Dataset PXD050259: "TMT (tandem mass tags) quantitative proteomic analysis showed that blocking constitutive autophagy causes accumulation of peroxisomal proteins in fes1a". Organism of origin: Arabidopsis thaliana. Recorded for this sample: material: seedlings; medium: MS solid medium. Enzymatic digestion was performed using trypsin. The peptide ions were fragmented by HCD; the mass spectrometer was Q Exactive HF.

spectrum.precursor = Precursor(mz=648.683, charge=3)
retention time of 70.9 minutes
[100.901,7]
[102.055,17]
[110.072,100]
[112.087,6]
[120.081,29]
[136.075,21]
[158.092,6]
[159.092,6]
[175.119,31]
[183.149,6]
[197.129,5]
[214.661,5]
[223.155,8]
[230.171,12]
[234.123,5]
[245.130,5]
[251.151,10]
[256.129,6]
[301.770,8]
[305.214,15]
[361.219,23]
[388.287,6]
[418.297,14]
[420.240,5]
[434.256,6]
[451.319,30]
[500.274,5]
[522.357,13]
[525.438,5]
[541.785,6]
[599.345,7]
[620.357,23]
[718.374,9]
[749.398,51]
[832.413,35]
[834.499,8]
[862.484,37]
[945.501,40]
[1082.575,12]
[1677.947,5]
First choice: (tmtpro)-LSDELHLNEIDSVR
Certainty: almost certain, 99%
Runners-up: none
Elemental formula: C77[13C]7H139N21[15N]2O29
Monoisotopic mass: 1943.0285 Da
Intensity explained: 67%
Bond coverage: 9 of 13
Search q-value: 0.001
Measured neutral mass: 1943.027 Da
Annotation:
| m/z | ion |
|---|---|
| 102.06 | imm(E) |
| 110.07 | imm(H) |
| 112.09 | imm(R-NH3) |
| 158.09 | y1-NH3 |
| 175.12 | y1 |
| 223.16 | int(LH-CO) |
| 251.15 | int(LH) |
| 305.21 | intact tag |
| 361.22 | y3 |
| 418.30 | b1 |
| 500.27 | b6++ |
| 541.79 | y9++ |
| 620.36 | b3 |
| 718.37 | y6 |
| 749.40 | b4 |
| 832.41 | y7 |
| 862.48 | b5 |
| 945.50 | y8 |